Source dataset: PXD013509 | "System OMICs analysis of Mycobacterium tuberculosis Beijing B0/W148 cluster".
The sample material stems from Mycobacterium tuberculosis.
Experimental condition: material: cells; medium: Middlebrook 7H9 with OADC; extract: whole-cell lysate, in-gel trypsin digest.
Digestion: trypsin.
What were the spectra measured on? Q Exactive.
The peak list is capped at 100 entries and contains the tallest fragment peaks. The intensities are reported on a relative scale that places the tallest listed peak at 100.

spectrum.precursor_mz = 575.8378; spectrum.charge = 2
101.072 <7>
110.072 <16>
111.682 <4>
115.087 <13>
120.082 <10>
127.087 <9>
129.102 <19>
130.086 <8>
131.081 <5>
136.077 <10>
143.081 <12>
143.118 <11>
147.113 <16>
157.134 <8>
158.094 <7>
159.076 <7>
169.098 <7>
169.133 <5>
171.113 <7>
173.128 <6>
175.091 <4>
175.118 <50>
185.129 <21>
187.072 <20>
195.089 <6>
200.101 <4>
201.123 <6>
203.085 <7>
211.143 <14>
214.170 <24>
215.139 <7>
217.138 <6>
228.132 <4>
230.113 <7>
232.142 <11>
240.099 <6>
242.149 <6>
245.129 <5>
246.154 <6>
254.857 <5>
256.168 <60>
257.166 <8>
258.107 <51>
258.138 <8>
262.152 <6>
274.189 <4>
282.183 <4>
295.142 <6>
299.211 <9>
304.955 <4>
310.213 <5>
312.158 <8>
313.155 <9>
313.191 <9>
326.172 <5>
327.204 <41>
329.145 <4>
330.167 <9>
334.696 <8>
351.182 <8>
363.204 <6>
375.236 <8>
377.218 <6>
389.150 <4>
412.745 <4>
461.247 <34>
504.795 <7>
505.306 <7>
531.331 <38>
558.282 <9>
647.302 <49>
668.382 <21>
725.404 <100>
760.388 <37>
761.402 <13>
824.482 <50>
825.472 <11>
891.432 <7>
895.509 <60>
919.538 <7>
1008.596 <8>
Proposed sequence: AAIAVGHGVTVR
Posterior probability: 0.99
Formula: C50H87N17O14
Mass error: -0.7 ppm
Explained intensity: 50%
Bond coverage: 9 of 11
Species: Mycobacterium tuberculosis
Precursor neutral mass: 1149.661 Da
Peak labels: 175.118 is y1; 274.189 is y2; 375.236 is y3; 531.331 is y5; 668.382 is y6; 334.696 is y6^2+; 725.404 is y7; 363.204 is y7^2+; 824.482 is y8; 412.745 is y8^2+; 895.509 is y9; 1008.596 is y10; 504.795 is y10^2+; 143.081 is b2; 256.168 is b3; 327.204 is b4; 158.094 is y1-17; 257.166 is y2-17; 115.087 is a2; 143.118 is AV-28 internal; 157.134 is AI-28 internal; 171.113 is AV internal; 173.128 is VT-28 internal; 185.129 is AI internal; 195.089 is GH internal; 201.123 is VT internal; 110.072 is immonium H
Probably co-isolated: ADAMLADAQSR (2+), giving 187.072 is b2; 258.107 is b3; 262.152 is y2; 389.150 is b4; 461.247 is y4; 891.432 is y8